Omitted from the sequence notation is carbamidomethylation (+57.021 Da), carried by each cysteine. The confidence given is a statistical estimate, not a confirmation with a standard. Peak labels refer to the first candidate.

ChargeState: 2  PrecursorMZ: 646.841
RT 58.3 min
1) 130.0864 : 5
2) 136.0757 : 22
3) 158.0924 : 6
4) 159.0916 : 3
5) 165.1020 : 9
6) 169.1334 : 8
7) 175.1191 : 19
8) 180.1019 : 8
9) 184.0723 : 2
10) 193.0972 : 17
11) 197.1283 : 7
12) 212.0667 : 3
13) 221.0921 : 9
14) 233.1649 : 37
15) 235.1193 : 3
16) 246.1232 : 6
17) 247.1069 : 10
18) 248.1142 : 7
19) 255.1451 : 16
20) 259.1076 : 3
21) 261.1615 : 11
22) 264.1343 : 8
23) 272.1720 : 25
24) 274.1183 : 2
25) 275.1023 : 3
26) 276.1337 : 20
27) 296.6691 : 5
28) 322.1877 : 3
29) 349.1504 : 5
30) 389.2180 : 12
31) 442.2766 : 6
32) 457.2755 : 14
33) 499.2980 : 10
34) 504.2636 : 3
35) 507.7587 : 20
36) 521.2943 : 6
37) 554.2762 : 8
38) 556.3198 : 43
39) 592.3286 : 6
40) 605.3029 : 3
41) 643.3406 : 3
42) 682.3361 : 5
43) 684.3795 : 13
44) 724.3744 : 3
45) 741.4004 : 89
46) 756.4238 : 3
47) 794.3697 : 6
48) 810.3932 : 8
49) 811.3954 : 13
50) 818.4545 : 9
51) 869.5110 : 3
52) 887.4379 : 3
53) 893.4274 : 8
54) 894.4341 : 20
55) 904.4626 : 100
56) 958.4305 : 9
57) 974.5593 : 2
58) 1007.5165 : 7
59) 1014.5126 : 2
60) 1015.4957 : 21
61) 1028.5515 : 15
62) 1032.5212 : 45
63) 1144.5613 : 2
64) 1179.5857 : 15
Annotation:
175.1191 y1+ +R
272.1720 y2+ +P
442.2766 y4+ +GI
499.2980 y5+ +G
556.3198 y6+ +G
684.3795 y7+ +Q
741.4004 y8+ +G
904.4626 y9+ +Y
1032.5212 y10+ +Q
1179.5857 y11+ +F
261.1615 b2+ +IF
389.2180 b3+ +Q
158.0924 y1-NH3+
255.1451 y2-NH3+
724.3744 y8-NH3+
887.4379 y9-NH3+
1015.4957 y10-NH3+
233.1649 a2+
193.0972 int(YG-CO)
221.0921 int(YG)
276.1337 int(FQ)
349.1504 int(QYG)
136.0757 immonium Y
Match: IFQYGQGGGIPR (confident)
Modifications: none
Elemental formula: C59H89N17O16
Monoisotopic mass: 1291.6673 Da
Intensity explained: 67%
Bond coverage: 10 of 11
Measured neutral mass: 1291.667 Da
Residues whose order the peaks leave open: G9-I10

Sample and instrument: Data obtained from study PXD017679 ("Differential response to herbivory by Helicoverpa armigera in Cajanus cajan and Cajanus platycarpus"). Species of origin: Cajanus cajan. The proteins were cleaved with trypsin. Measured on Q Exactive HF.